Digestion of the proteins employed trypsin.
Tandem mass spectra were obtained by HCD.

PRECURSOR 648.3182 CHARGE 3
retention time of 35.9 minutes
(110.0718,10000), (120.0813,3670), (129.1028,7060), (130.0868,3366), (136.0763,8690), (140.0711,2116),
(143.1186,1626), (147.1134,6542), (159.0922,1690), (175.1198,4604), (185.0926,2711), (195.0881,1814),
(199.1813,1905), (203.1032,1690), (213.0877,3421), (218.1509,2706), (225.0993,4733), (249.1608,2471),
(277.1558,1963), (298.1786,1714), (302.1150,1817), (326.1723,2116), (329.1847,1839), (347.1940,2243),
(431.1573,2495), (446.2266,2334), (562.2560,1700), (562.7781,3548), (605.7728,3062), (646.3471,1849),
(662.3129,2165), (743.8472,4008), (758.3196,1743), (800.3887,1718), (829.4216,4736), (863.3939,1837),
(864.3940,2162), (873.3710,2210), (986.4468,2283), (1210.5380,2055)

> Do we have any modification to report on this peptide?
No, nothing to report.

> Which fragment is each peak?
- immonium H, 110.07
- y1-18, 129.10
- y1-17, 130.09
- immonium Y, 136.08
- y1, 147.11
- a2, 203.10
- b2-18, 213.09
- internal SH, 225.10
- internal IY-28, 249.16
- internal IY, 277.16
- b3-18, 326.17
- y9^2+, 562.26
- y10^2+, 605.77
- y11^2+, 662.31
- y12^2+, 743.85
- y13^2+, 800.39
- y8, 986.45
- y10, 1210.54

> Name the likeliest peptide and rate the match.
1. ETLIYLSHLDHEDTEK (confidence 0.99)

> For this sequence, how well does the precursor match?
The m/z calculates to 648.3179, so the error is +0.4 ppm.

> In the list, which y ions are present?
y1, y8, y9, y10, y11, y12 and y13.

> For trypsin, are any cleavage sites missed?
No, none.

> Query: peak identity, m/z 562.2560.
m/z 562.2560 is labelled y9^2+, which refers to the last 9 residues (HLDHEDTEK), charge 2+.